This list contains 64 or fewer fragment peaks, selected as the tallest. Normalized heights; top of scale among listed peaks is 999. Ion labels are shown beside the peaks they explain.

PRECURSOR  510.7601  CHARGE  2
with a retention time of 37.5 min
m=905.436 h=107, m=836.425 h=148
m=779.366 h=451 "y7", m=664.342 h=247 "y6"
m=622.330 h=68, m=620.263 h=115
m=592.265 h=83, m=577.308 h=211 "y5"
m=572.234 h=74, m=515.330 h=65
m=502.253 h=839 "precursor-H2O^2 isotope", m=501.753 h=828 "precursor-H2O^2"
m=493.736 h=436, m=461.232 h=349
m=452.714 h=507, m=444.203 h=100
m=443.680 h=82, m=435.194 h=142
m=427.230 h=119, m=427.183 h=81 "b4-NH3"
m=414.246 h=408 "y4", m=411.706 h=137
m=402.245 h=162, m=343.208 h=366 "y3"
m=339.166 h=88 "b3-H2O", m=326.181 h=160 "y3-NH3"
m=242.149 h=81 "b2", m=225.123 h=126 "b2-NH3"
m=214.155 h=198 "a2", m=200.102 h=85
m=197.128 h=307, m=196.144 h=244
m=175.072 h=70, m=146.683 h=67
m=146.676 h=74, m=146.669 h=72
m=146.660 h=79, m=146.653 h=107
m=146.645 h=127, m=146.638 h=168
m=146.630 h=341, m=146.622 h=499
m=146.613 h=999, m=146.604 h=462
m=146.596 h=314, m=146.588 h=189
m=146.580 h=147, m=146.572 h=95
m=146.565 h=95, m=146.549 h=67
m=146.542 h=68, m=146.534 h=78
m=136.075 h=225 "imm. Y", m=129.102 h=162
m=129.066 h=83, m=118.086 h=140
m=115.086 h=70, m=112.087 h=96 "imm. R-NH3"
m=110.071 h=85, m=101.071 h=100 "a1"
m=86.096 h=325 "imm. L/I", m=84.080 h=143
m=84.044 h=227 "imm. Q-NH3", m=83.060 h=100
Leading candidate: QLDSYAPRA 99%
Theoretical neutral mass: 1019.5036 Da
Precursor error: +2.0 ppm
Intensity explained: 38%
Cleavages seen: 5 of 8
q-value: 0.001
Protein match: Trafficking protein particle complex subunit 4 (TRAPPC4, Q9Y296)
Observed mass: 1019.506 Da
Order not fixed by the main ion series: Q1-L2, P7-A9

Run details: Sampled organism(s): Homo sapiens. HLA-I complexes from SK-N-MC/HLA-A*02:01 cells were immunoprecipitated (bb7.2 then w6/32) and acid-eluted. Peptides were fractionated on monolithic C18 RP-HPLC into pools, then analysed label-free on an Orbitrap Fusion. Recorded for this sample: run type: fraction series; strain: SK-N-MC expressing HLA-A*02:01; material: cells; health: Ewing sarcoma; treatment: interferon gamma; dose: 100 IU/mL; time: 24 h; extract: HLA class I peptides (bb7.2 immunoprecipitation); fraction: 2. The analysis was done without digesting the sample with a protease. Note that the data were acquired on Orbitrap Fusion with HCD fragmentation.